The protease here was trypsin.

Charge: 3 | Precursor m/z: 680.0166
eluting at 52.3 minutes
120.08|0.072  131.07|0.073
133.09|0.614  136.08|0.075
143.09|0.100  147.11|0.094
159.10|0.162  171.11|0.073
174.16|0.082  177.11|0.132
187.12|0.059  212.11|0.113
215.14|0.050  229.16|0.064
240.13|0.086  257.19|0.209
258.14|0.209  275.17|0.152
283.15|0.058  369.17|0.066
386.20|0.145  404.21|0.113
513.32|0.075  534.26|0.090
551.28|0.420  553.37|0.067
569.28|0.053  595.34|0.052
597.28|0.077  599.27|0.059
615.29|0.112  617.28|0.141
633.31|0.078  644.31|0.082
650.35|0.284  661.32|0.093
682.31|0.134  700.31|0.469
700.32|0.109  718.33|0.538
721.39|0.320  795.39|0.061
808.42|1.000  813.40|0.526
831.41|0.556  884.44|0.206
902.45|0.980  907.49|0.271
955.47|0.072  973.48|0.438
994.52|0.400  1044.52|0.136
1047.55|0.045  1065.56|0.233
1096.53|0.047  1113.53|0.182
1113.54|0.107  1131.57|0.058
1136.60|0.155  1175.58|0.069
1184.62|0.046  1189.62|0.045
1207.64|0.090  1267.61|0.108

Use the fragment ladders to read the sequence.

For the precursor at m/z 680.0166 in charge state 3+, the neutral mass is 2037.028 Da.

y ladder from the C-terminus, baseline water + proton = 19.018:
y2 275.17: +256.15 = a gap (could be K + Q, in either order)
y3 404.21: +129.04 = E
y4 551.28: +147.07 = F
y5 650.35: +99.07 = V
y6 721.39: +71.04 = A
y7 808.42: +87.03 = S
y8 907.49: +99.07 = V
y9 994.52: +87.03 = S
y10 1065.56: +71.04 = A
y11 1136.60: +71.04 = A
y12 1207.64: +71.04 = A
Beyond the last y ion, up to the whole peptide (MH+): 830.40 = residues not identified by this step

The b ions, taken from the N-terminus, build up from a proton (1.007):
b 617.28: +616.27 = residues not identified by this step
b 718.33: +101.05 = T
b 831.41: +113.08 = L/I
b 902.45: +71.04 = A
b 973.48: +71.03 = A
b 1044.52: +71.04 = A

Sequence with mass gaps: <gap 616.27>TLAAASVSAVFE<gap 256.15>. Read L as L or I.

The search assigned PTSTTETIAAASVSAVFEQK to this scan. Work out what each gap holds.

Gap 616.27 -> PTSTTE (616.270)
Gap 256.15 -> QK (256.154)
Calculated mass 2037.027 Da; observed 2037.028 Da.

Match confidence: 0.99
Explained peaks:
ion	m/z
y2	275.17
y3	404.21
y4	551.28
y5	650.35
y6	721.39
y7	808.42
y8	907.49
y9	994.52
y10	1065.56
y11	1136.60
y12	1207.64
b6	617.28
b7	718.33
b8	831.41
b9	902.45
b10	973.48
b11	1044.52
y3-H2O	386.20
y4-NH3	534.26
y10-H2O	1047.55
y12-H2O	1189.62
b4-H2O	369.17
b6-H2O	599.27
b7-H2O	700.31
b8-H2O	813.40
b9-H2O	884.44
b10-H2O	955.47
b12-H2O	1113.54
TI internal	215.14
immonium F	120.08